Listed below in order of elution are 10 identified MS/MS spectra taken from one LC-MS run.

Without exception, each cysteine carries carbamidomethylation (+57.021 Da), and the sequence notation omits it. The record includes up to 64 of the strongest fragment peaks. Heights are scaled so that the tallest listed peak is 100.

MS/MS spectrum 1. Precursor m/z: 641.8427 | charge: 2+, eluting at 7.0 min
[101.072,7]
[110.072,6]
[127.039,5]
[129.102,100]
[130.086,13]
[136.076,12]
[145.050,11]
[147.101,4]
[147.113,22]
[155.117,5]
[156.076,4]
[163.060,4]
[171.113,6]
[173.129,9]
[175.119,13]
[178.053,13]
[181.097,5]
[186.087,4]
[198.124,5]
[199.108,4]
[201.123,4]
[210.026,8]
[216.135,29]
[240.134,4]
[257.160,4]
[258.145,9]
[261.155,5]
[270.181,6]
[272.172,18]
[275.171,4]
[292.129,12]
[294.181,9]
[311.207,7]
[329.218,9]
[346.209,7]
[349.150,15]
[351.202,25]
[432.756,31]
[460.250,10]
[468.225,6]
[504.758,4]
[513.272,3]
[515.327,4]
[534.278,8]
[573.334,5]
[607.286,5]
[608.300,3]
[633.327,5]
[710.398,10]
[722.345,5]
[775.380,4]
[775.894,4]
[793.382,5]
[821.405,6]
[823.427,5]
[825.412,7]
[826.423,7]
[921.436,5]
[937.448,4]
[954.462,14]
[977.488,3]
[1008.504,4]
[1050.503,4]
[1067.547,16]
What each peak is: Q immonium = 101.072, H immonium = 110.072, y1-H2O = 129.102, y1-NH3 = 130.086, y1 = 147.113, b2-H2O = 198.124, b2-NH3 = 199.108, b2 = 216.135, y2-H2O = 257.160, y2-NH3 = 258.145, y2 = 275.171, b3-H2O = 311.207, b3 = 329.218, y3 = 346.209, y4 = 460.250, b9(2+) = 504.758, y9(2+) = 534.278, y5 = 573.334, prec-NH3(2+) = 633.327, y6 = 710.398, b7 = 823.427, y7 = 825.412, y7 isotope = 826.423, y8 = 954.462, b9 = 1008.504, y9 = 1067.547
Match: SKLEDHLNAQK, very strong, 99%
Protein match: WW domain-containing protein (CHLRE_06g278234v5, A0A2K3DP80)
Precursor neutral mass: 1281.671 Da

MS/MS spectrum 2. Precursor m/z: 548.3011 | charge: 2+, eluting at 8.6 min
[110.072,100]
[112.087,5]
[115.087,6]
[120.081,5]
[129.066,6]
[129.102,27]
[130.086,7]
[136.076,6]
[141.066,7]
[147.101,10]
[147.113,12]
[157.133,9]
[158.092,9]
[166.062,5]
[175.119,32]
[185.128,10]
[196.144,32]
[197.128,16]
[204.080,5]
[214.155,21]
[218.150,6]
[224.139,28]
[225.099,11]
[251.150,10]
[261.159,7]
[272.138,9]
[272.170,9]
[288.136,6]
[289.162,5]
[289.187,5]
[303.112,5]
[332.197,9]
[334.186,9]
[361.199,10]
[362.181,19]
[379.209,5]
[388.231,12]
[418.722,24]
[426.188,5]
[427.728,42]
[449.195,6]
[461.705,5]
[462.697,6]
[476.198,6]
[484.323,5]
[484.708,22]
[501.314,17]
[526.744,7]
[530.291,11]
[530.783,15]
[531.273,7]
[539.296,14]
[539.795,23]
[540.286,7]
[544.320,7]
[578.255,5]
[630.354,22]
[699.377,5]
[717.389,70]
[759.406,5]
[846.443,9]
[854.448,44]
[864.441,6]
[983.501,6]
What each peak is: H immonium = 110.072, R-NH3 immonium = 112.087, y1-NH3 = 158.092, y1 = 175.119, a2 = 214.155, b2-H2O = 224.139, int(HS) = 225.099, int(LH) = 251.150, y2-NH3 = 272.138, y2 = 289.162, b3-H2O = 361.199, b3-NH3 = 362.181, b3 = 379.209, y3 = 388.231, y7-H2O(2+) = 418.722, y7(2+) = 427.728, y4 = 501.314, prec-H2O(2+) = 539.296, b5-NH3 = 578.255, y5 = 630.354, y6-H2O = 699.377, y6 = 717.389, y7 = 854.448
Match: QLHSEIVNR, very strong, 99%
Protein match: Cilia- and flagella-associated protein 206 (CHLRE_04g230340v5, A0A2K3DUY6)
Precursor neutral mass: 1094.588 Da

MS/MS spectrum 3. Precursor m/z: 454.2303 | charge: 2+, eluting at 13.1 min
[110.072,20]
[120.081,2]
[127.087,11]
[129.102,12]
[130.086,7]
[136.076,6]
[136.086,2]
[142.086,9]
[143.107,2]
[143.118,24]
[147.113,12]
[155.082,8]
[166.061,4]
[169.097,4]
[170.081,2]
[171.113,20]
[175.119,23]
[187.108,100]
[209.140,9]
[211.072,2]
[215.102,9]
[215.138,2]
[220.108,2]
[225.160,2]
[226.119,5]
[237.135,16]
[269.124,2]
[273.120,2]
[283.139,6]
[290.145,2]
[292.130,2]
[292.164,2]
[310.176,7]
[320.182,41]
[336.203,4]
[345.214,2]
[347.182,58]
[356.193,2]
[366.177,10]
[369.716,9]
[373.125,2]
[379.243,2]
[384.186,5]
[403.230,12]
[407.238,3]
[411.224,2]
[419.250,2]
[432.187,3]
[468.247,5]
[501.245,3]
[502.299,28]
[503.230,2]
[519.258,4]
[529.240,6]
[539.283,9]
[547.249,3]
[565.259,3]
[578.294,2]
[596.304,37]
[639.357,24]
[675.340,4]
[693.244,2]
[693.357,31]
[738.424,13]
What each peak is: int(PG-CO) = 127.087, y1-H2O = 129.102, y1-NH3 = 130.086, Y immonium = 136.076, y1 = 147.113, int(PG) = 155.082, a2 = 187.108, b2 = 215.102, int(PGA) = 226.119, int(PGAG) = 283.139, y6-NH3(2+) = 290.145, y2-H2O = 292.164, y2 = 310.176, y7(2+) = 347.182, int(PGAGT) = 384.186, y3 = 411.224, y4 = 468.247, y5 = 539.283, int(PGAGTY) = 547.249, y6-H2O = 578.294, y6 = 596.304, y7-H2O = 675.340, y7 = 693.357
Match: DVPGAGTYK, very strong, 99%
Protein match: Uncharacterized protein (CHLRE_06g261900v5, A8HXB8)
Precursor neutral mass: 906.446 Da
Looks chimeric with: AVVHVIDR/2 at m/z 454.77, with b2 = 171.113, y1 = 175.119, y3 = 403.230, b4 = 407.238, y4 = 502.299, y5 = 639.357, y6 = 738.424

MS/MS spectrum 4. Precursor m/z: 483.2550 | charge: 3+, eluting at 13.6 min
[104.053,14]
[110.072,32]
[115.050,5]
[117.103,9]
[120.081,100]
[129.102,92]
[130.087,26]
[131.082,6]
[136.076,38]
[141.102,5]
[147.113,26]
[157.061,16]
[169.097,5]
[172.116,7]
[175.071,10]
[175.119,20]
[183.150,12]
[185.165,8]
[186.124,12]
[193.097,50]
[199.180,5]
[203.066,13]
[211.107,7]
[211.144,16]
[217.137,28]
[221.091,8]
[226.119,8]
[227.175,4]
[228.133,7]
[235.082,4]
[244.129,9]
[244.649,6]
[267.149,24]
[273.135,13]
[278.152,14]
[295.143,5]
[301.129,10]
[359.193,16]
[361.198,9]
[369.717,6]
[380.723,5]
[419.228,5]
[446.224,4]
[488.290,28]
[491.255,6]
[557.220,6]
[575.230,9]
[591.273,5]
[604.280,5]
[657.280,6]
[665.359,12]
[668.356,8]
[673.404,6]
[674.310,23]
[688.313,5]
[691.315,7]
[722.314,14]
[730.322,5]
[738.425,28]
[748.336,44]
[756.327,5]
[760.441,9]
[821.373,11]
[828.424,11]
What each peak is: M immonium = 104.053, y1-H2O = 129.102, y1-NH3 = 130.087, y1 = 147.113, a2 = 175.071, b2 = 203.066, y4(2+) = 244.649, y2 = 278.152, y7(2+) = 380.723, y4 = 488.290, b5-H2O = 557.220, b5 = 575.230, y6 = 673.404, b6 = 688.313, y7 = 760.441
Match: SDDKELSGKPLMK, very strong, 99%
Protein match: Elongation factor Tu, chloroplastic (CHLRE_12g516200v5, A8JHX9)
Precursor neutral mass: 1446.743 Da

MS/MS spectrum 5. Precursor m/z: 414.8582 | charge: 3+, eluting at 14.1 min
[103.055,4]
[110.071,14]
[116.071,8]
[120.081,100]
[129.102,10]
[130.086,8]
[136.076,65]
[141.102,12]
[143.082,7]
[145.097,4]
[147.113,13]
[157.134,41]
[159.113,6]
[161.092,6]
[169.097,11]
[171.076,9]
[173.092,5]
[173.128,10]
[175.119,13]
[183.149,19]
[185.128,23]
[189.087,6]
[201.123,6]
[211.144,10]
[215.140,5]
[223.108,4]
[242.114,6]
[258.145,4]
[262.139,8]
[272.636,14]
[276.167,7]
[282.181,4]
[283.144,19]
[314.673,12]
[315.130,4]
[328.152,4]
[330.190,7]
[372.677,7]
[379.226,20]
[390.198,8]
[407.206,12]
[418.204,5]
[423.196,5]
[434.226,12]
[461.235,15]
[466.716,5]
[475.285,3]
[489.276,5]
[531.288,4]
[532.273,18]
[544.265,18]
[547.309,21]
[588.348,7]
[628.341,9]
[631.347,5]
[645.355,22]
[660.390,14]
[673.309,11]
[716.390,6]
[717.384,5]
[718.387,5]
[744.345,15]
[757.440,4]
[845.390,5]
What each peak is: H immonium = 110.071, F immonium = 120.081, Y immonium = 136.076, int(TA-CO) = 145.097, int(ST-CO) = 161.092, int(ST-H2O) = 171.076, int(TA) = 173.092, y1 = 175.119, int(ST) = 189.087, y4(2+) = 272.636, y2 = 276.167, a2 = 283.144, y5-H2O(2+) = 328.152, y6(2+) = 372.677, y3 = 407.206, y7(2+) = 423.196, y8(2+) = 466.716, y4 = 544.265, y5 = 673.309, y6 = 744.345, y7 = 845.390
Match: FYSTAEHMTR, very strong, 99%
Precursor neutral mass: 1241.553 Da

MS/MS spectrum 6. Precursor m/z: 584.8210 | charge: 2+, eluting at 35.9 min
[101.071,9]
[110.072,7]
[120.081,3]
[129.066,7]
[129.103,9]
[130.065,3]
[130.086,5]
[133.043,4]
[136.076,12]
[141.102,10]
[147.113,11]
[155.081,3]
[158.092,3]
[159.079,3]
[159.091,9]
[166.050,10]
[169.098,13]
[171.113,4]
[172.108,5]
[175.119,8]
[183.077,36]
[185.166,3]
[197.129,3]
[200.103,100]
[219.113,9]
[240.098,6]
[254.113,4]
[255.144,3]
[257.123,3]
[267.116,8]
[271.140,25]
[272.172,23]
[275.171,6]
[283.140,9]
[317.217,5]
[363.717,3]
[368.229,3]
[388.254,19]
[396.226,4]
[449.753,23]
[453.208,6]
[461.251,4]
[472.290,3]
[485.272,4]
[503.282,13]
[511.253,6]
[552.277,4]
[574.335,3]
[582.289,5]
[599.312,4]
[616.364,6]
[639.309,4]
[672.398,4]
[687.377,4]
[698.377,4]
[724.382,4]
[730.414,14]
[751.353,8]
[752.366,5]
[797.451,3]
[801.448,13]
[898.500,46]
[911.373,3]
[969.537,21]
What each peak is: Q immonium = 101.071, int(AG) = 129.066, y1-H2O = 129.103, y1-NH3 = 130.086, int(AP-CO) = 141.102, y1 = 147.113, int(AP) = 169.098, int(GL) = 171.113, a2 = 172.108, b2-NH3 = 183.077, b2 = 200.103, b3-NH3 = 254.113, b3 = 271.140, int(PAN) = 283.140, y3 = 317.217, y4 = 388.254, int(PANI) = 396.226, y9(2+) = 449.753, y10(2+) = 485.272, y5 = 503.282, int(PANID) = 511.253, int(PANIDA) = 582.289, y6 = 616.364, y7 = 730.414, y8 = 801.448, y9 = 898.500, y10 = 969.537
Match: AQAPANIDAGLK, very strong, 99%
Protein match: Flagellar associated protein (CHLRE_03g199500v5, A0A2K3DZI2)
Precursor neutral mass: 1167.627 Da

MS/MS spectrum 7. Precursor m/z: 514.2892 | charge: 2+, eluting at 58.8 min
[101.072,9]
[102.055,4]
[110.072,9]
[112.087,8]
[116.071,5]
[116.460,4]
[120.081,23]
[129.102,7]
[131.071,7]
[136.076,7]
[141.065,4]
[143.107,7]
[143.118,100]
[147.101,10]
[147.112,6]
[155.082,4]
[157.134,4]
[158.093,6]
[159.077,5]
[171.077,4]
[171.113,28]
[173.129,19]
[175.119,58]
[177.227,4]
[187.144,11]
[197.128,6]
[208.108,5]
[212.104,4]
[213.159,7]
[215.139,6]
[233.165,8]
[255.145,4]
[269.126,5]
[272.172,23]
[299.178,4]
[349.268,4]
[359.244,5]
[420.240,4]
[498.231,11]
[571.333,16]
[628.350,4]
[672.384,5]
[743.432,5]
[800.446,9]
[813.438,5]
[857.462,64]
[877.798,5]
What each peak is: R-NH3 immonium = 112.087, a2 = 143.118, y1-NH3 = 158.093, b2 = 171.113, y1 = 175.119, y4 = 571.333, y5 = 672.384, y7 = 800.446, y8 = 857.462
Match: AVGGATPLWR, very strong, 99%
Precursor neutral mass: 1026.564 Da

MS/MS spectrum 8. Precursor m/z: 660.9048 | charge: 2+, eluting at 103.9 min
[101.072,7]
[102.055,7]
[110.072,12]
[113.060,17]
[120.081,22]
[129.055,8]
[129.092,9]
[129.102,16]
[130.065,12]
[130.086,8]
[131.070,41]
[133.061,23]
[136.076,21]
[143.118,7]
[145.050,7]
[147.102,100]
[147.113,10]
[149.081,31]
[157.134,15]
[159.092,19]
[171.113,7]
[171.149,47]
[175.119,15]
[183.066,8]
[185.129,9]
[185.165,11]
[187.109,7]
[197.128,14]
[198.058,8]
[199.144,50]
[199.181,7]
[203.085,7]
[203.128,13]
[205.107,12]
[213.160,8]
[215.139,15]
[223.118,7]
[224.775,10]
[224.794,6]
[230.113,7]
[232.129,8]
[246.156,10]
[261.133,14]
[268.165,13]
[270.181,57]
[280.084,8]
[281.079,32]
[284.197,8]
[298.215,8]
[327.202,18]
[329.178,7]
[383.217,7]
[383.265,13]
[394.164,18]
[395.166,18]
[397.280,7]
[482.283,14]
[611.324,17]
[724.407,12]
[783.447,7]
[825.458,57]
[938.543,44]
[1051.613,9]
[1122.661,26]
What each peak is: E immonium = 102.055, H immonium = 110.072, a2 = 171.149, y1 = 175.119, b2 = 199.144, y2 = 246.156, b3 = 270.181, int(VAL) = 284.197, int(ALI) = 298.215, y3 = 383.217, b4 = 383.265, int(VALI) = 397.280, y4 = 482.283, y5 = 611.324, y6 = 724.407, y7 = 825.458, y8 = 938.543, y10 = 1122.661
Match: VVALITIEVHAR, very strong, 99%
Protein match: Dynein-1-beta heavy chain, flagellar inner arm I1 complex (DHC10, Q9MBF8)
Precursor neutral mass: 1319.795 Da

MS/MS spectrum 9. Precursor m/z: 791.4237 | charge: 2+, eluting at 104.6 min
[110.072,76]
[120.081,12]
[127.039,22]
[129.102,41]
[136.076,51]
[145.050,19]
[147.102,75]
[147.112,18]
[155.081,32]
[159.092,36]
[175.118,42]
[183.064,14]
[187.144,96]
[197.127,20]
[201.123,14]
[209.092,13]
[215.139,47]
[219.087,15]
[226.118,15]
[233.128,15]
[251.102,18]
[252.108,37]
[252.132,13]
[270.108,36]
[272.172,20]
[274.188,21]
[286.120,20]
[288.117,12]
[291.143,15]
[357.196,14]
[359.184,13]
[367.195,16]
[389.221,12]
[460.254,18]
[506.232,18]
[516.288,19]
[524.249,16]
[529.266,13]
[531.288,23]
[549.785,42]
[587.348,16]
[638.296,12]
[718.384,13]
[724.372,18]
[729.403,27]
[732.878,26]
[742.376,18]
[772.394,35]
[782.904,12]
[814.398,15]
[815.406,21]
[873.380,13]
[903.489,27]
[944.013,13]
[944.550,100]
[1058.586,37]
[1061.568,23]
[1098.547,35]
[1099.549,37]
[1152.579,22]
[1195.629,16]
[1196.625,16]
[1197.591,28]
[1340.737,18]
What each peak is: H immonium = 110.072, F immonium = 120.081, y1 = 175.118, b3-H2O = 270.108, y2 = 272.172, b3 = 288.117, b5-H2O = 506.232, b5 = 524.249, y5 = 587.348, b6 = 638.296, y13-NH3(2+) = 718.384, prec-NH3(2+) = 782.904, y8 = 944.550, y9 = 1058.586
Match: EASVHNPLFTLTPR, strong, 90%
Protein match: Uncharacterized protein (CHLRE_16g679700v5, A0A2K3CV68)
Precursor neutral mass: 1580.833 Da

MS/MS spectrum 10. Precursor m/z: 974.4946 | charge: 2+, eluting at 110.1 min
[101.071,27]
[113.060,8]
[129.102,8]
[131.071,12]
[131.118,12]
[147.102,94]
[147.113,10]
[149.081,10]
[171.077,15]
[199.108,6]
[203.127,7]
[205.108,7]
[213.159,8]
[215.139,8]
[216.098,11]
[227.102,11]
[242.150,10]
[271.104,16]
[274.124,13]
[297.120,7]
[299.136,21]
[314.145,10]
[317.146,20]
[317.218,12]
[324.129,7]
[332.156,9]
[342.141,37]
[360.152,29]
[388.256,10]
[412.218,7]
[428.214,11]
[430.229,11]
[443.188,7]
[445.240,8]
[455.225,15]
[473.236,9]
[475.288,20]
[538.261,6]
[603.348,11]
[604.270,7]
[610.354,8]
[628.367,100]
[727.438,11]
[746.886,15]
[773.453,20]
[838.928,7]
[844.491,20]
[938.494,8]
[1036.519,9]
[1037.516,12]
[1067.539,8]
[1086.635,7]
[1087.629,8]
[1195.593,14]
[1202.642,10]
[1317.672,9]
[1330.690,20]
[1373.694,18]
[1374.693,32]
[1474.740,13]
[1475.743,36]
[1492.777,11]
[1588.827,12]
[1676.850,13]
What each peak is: Q immonium = 101.071, y1-H2O = 129.102, y1 = 147.113, b2-H2O = 171.077, b3-H2O = 299.136, b3 = 317.146, b4-H2O = 412.218, b4 = 430.229, y6-H2O = 610.354, y6 = 628.367, y7 = 727.438, y12 = 1330.690
Match: STQLSTPEYVDVPPLSSK, strong, 90%
Protein match: Uncharacterized protein (CHLRE_01g025400v5, A0A2K3E6E5)
Precursor neutral mass: 1946.975 Da
Looks chimeric with: SGSGALTGDDLEAGLQSAGLK/2 at m/z 973.99, with y3 = 317.218, b5 = 360.152, y4 = 388.256, b6 = 473.236, y5 = 475.288, y6 = 603.348, y8 = 773.453, y9 = 844.491, y14 = 1373.694, y15 = 1474.740

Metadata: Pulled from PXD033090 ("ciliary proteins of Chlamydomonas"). The sample derives from Chlamydomonas reinhardtii. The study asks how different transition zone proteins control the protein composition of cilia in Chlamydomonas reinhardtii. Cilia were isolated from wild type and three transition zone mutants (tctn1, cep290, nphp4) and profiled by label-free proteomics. Cilia isolated by pH shock deciliation and sucrose gradient; RIPA lysis, acetone precipitation, reduction/alkylation, trypsin digestion in SDC; nano-LC C18 (EASY-nLC1200) on Q Exactive HF-X, DDA top 20 HCD; label-free quantification. Proteins were proteolysed with trypsin. The data were collected using HCD fragmentation.